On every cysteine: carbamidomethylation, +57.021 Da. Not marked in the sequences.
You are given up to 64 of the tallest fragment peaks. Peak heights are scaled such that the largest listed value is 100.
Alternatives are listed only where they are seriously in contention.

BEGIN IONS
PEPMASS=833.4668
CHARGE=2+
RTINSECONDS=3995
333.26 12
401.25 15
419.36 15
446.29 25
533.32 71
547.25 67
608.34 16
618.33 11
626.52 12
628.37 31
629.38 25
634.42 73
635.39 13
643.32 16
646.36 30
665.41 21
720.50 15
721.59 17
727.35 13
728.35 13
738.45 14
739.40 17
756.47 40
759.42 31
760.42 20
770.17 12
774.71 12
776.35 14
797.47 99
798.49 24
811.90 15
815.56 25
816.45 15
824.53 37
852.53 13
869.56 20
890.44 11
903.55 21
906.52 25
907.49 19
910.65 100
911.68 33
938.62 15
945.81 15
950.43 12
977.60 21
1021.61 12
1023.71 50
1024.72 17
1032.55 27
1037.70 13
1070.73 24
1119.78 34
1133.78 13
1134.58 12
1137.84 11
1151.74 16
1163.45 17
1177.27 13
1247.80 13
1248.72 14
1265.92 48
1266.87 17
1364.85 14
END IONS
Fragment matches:
y3 333.26
b4 401.25
y4 446.29
y5 533.32
y6 634.42
y6 isotope 635.39
b6 643.32
b7-H2O 738.45
b7-NH3 or y13 2+ 739.40
b7 756.47
y7 797.47
y7 isotope 798.49
precursor-H2O 2+ 824.53
b8-NH3 852.53
b8 869.56
y8 910.65
y8 isotope 911.68
y9 1023.71
y9 isotope 1024.72
b9 1032.55
b10 or y10-H2O 1133.78
y10 1151.74
y11-NH3 1248.72
y11 1265.92
y11 isotope 1266.87
y12 1364.85
ID: STLVNQILYTSLASR
Est. probability: 99%
PTMs: none | Molecular formula: C73H124N20O24 | Calculated monoisotopic mass: 1664.9097 Da | Precursor mass error: +5.6 ppm | Matched intensity: 54% | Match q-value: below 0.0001 | Source protein: UvrABC system protein A (uvrA, U1GD10) | Position in protein: 138-152 | Taxon: Cutibacterium granulosum | Observed mass: 1664.919 Da

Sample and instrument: The specimen is from Cutibacterium granulosum DSM 20700. The peptides result from digestion with trypsin. Mass spectrometer Orbitrap Fusion Lumos, fragmentation CID. Fragment masses are of low resolution, good to about 0.5 m/z.